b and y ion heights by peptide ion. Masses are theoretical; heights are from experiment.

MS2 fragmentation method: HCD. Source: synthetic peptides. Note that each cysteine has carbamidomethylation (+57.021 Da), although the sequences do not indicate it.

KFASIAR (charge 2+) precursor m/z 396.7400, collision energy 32
- 175.119 (int. 33) "y1"
- 246.156 (int. 4) "y2"
- 276.171 (int. 3) "b2"
- 359.240 (int. 4) "y3"
- 446.272 (int. 21) "y4"
- 517.309 (int. 97) "y5"
- 664.378 (int. 100) "y6"

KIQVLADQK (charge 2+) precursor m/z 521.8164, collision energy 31
- 147.113 (int. 36) "y1"
- 242.186 (int. 20) "b2"
- 275.171 (int. 93) "y2"
- 370.245 (int. 18) "b3"
- 390.198 (int. 24) "y3"
- 461.235 (int. 38) "y4"
- 469.313 (int. 21) "b4"
- 574.320 (int. 51) "y5"
- 582.397 (int. 25) "b5"
- 653.434 (int. 17) "b6"
- 673.388 (int. 58) "y6"
- 768.461 (int. 100) "b7"
- 801.446 (int. 98) "y7"
- 896.520 (int. 11) "b8"
- 914.531 (int. 67) "y8"

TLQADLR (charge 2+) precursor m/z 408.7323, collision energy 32
- 175.119 (int. 12) "y1"
- 215.139 (int. 11) "b2"
- 237.637 (int. 1) "y4²⁺"
- 288.203 (int. 100) "y2"
- 301.666 (int. 1) "y5²⁺"
- 343.198 (int. 1) "b3"
- 358.208 (int. 1) "y6²⁺"
- 403.230 (int. 8) "y3"
- 414.235 (int. 1) "b4"
- 474.267 (int. 18) "y4"
- 602.326 (int. 59) "y5"
- 715.410 (int. 3) "y6"

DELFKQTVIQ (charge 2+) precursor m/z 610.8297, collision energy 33
- 147.076 (int. 100) "y1"
- 245.077 (int. 41) "b2"
- 260.160 (int. 46) "y2"
- 358.161 (int. 22) "b3"
- 381.195 (int. 1) "b6²⁺"
- 431.719 (int. 3) "b7²⁺"
- 460.277 (int. 1) "y4"
- 481.253 (int. 1) "b8²⁺"
- 488.795 (int. 1) "y8²⁺"
- 505.229 (int. 6) "b4"
- 588.335 (int. 1) "y5"
- 633.324 (int. 3) "b5"
- 716.430 (int. 7) "y6"
- 761.383 (int. 8) "b6"
- 862.430 (int. 13) "b7"
- 863.499 (int. 7) "y7"
- 961.499 (int. 11) "b8"
- 976.583 (int. 2) "y8"
- 1074.583 (int. 3) "b9"

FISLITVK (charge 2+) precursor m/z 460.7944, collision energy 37
- 147.113 (int. 80) "y1"
- 246.181 (int. 52) "y2"
- 261.160 (int. 28) "b2"
- 347.229 (int. 98) "y3"
- 348.192 (int. 8) "b3"
- 387.260 (int. 2) "y7²⁺"
- 460.313 (int. 41) "y4"
- 461.276 (int. 5) "b4"
- 573.397 (int. 14) "y5"
- 660.429 (int. 100) "y6"
- 773.513 (int. 15) "y7"

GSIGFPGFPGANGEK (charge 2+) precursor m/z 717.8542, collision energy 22
- 147.113 (int. 1) "y1"
- 258.145 (int. 1) "b3"
- 315.166 (int. 7) "b4"
- 447.220 (int. 1) "y4"
- 462.235 (int. 20) "b5"
- 487.241 (int. 18) "y10²⁺"
- 559.287 (int. 2) "b6"
- 560.775 (int. 6) "y11²⁺"
- 589.285 (int. 3) "y12²⁺"
- 616.309 (int. 1) "b7"
- 645.828 (int. 5) "y13²⁺"
- 672.331 (int. 15) "y7"
- 689.344 (int. 1) "y14²⁺"
- 763.377 (int. 5) "b8"
- 819.400 (int. 2) "y8"
- 876.421 (int. 6) "y9"
- 973.474 (int. 100) "y10"
- 1120.542 (int. 4) "y11"
- 1177.564 (int. 8) "y12"

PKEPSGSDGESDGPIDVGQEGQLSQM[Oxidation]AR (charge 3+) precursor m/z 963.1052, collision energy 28
- 175.119 (int. 13) "y1"
- 226.155 (int. 28) "b2"
- 246.156 (int. 16) "y2"
- 355.198 (int. 31) "b3"
- 393.191 (int. 14) "y3"
- 521.250 (int. 20) "y4"
- 539.282 (int. 7) "b5"
- 582.277 (int. 4) "y10²⁺"
- 593.747 (int. 6) "b12²⁺"
- 596.304 (int. 5) "b6"
- 608.282 (int. 75) "y5"
- 610.788 (int. 3) "y11²⁺"
- 622.257 (int. 9) "b13²⁺"
- 660.322 (int. 3) "y12²⁺"
- 670.784 (int. 17) "b14²⁺"
- 683.336 (int. 7) "b7"
- 721.366 (int. 49) "y6"
- 727.326 (int. 14) "b15²⁺"
- 784.839 (int. 100) "b16²⁺"
- 798.363 (int. 26) "b8"
- 834.373 (int. 13) "b17²⁺"
- 849.425 (int. 16) "y7"
- 851.415 (int. 6) "y16²⁺"
- 855.384 (int. 9) "b9"
- 862.884 (int. 5) "b18²⁺"
- 906.446 (int. 84) "y8"
- 926.913 (int. 8) "b19²⁺"
- 984.427 (int. 19) "b10"
- 991.435 (int. 6) "b20²⁺"
- 1035.489 (int. 48) "y9"
- 1045.476 (int. 3) "y20²⁺"
- 1071.459 (int. 17) "b11"
- 1083.975 (int. 4) "b22²⁺"
- 1140.517 (int. 7) "b23²⁺"
- 1146.506 (int. 7) "y22²⁺"
- 1163.547 (int. 18) "y10"
- 1186.486 (int. 40) "b12"
- 1220.569 (int. 79) "y11"
- 1243.507 (int. 35) "b13"
- 1319.637 (int. 19) "y12"
- 1434.664 (int. 21) "y13"
- 1453.644 (int. 15) "b15"
- 1568.671 (int. 13) "b16"
- 1667.740 (int. 11) "b17"
- 1724.761 (int. 3) "b18"

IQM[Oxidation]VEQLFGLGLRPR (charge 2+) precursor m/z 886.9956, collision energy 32
- 175.119 (int. 28) "y1"
- 242.150 (int. 99) "b2"
- 272.172 (int. 100) "y2"
- 389.185 (int. 24) "b3"
- 578.851 (int. 94) "y10²⁺"
- 598.378 (int. 25) "y5"
- 643.372 (int. 17) "y11²⁺"
- 692.907 (int. 15) "y12²⁺"
- 768.484 (int. 20) "y7"
- 915.552 (int. 54) "y8"

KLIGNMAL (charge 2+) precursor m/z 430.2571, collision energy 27
- 132.102 (int. 100) "y1"
- 203.139 (int. 21) "y2"
- 526.335 (int. 41) "b5"
- 657.375 (int. 69) "b6"
- 728.412 (int. 32) "b7"

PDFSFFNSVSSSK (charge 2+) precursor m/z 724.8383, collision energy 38
- 147.113 (int. 22) "y1"
- 213.087 (int. 100) "b2"
- 234.145 (int. 14) "y2"
- 321.177 (int. 17) "y3"
- 360.155 (int. 19) "b3"
- 408.209 (int. 47) "y4"
- 447.187 (int. 7) "b4"
- 507.277 (int. 11) "y5"
- 594.309 (int. 16) "y6"
- 708.352 (int. 20) "y7"
- 855.421 (int. 19) "y8"
- 1002.489 (int. 9) "y9"
- 1089.521 (int. 12) "y10"
- 1236.589 (int. 4) "y11"
- 1351.616 (int. 6) "y12"

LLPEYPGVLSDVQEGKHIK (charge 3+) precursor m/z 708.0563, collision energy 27
- 147.113 (int. 9) "y1"
- 227.175 (int. 18) "b2"
- 260.197 (int. 3) "y2"
- 397.256 (int. 6) "y3"
- 469.775 (int. 6) "y8²⁺"
- 570.804 (int. 4) "y10²⁺"
- 582.372 (int. 6) "y5"
- 616.334 (int. 3) "b5"
- 627.346 (int. 12) "y11²⁺"
- 705.391 (int. 9) "y13²⁺"
- 711.415 (int. 4) "y6"
- 753.917 (int. 100) "y14²⁺"
- 835.449 (int. 60) "y15²⁺"
- 839.473 (int. 7) "y7"
- 899.970 (int. 15) "y16²⁺"
- 938.542 (int. 4) "y8"
- 948.497 (int. 84) "y17²⁺"
- 1053.569 (int. 3) "y9"
- 1140.601 (int. 8) "y10"
- 1253.685 (int. 9) "y11"
- 1506.828 (int. 7) "y14"

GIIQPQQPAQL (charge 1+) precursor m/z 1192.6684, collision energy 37
- 132.102 (int. 3) "y1"
- 171.113 (int. 25) "b2"
- 260.160 (int. 46) "y2"
- 284.197 (int. 46) "b3"
- 331.198 (int. 19) "y3"
- 412.255 (int. 17) "b4"
- 428.250 (int. 100) "y4"
- 509.308 (int. 9) "b5"
- 556.309 (int. 14) "y5"
- 637.367 (int. 17) "b6"
- 765.425 (int. 5) "b7"
- 781.420 (int. 14) "y7"

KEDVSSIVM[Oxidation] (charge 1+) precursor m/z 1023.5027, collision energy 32
- 166.053 (int. 12) "y1"
- 258.145 (int. 15) "b2"
- 265.122 (int. 31) "y2"
- 373.172 (int. 24) "b3"
- 378.206 (int. 4) "y3"
- 465.238 (int. 4) "y4"
- 472.240 (int. 37) "b4"
- 552.270 (int. 6) "y5"
- 559.272 (int. 28) "b5"
- 646.304 (int. 35) "b6"
- 651.338 (int. 2) "y6"
- 759.388 (int. 100) "b7"
- 766.365 (int. 2) "y7"
- 858.457 (int. 68) "b8"

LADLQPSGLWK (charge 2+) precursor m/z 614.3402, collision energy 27
- 147.113 (int. 35) "y1"
- 185.128 (int. 29) "b2"
- 300.155 (int. 47) "b3"
- 333.192 (int. 8) "y2"
- 413.239 (int. 16) "b4"
- 541.298 (int. 18) "b5"
- 638.351 (int. 5) "b6"
- 687.382 (int. 100) "y6"
- 815.441 (int. 19) "y7"
- 928.525 (int. 5) "y8"
- 1043.552 (int. 24) "y9"